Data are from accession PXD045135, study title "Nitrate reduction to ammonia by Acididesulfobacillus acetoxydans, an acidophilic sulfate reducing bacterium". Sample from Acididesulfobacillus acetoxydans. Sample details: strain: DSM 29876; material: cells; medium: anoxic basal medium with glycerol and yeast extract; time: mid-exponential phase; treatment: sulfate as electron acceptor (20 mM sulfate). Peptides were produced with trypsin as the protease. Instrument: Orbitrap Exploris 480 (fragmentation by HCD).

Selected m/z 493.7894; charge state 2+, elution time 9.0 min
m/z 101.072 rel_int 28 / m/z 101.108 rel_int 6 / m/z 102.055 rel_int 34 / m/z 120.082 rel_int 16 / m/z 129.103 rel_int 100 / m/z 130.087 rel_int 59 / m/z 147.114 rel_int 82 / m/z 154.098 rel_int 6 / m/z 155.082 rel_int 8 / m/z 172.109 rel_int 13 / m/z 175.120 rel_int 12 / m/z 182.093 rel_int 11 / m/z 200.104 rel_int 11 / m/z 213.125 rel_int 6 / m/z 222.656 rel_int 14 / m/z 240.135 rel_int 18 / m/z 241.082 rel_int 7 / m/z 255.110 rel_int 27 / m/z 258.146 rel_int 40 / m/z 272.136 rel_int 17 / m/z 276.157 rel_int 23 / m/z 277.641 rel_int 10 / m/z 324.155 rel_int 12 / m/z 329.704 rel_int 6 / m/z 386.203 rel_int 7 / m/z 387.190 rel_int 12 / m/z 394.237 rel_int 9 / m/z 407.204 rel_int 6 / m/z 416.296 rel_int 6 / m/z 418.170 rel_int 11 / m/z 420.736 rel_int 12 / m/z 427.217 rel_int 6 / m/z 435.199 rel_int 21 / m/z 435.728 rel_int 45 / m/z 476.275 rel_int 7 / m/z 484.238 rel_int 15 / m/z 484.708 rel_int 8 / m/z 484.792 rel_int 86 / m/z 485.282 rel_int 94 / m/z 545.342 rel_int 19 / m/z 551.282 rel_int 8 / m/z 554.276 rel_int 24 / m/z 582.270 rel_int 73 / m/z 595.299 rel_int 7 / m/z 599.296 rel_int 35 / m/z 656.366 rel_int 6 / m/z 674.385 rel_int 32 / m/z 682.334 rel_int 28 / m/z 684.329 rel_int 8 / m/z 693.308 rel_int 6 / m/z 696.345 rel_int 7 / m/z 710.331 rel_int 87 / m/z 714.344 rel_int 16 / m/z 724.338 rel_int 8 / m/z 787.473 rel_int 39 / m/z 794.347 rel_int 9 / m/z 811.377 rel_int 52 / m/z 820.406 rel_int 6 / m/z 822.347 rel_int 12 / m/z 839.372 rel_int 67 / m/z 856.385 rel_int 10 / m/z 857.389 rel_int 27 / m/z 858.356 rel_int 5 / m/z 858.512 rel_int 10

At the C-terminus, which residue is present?
K, lysine.

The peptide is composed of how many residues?
Residues: 8.

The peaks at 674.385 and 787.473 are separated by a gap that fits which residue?
The gap equals 113.088 and corresponds to leucine or isoleucine (L/I), which has a residue mass of 113.084.

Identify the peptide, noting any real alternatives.
QALEERLK, probability 0.99

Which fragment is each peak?
147.114 [y1], 416.296 [y3], 545.342 [y4], 674.385 [y5], 787.473 [y6], 394.237 [y6++], 858.512 [y7], 200.104 [b2], 420.736 [b7++], 129.103 [y1-H2O], 130.087 [y1-NH3], 656.366 [y5-H2O], 182.093 [b2-H2O], 101.072 [a1], 172.109 [a2], 101.108 [imm. K], 102.055 [imm. E]

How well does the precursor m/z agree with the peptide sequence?
+8.7 ppm, based on a calculated m/z of 493.7851.

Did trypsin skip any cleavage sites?
Yes; the enzyme missed 1, after R6.

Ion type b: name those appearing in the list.
b2 and b7.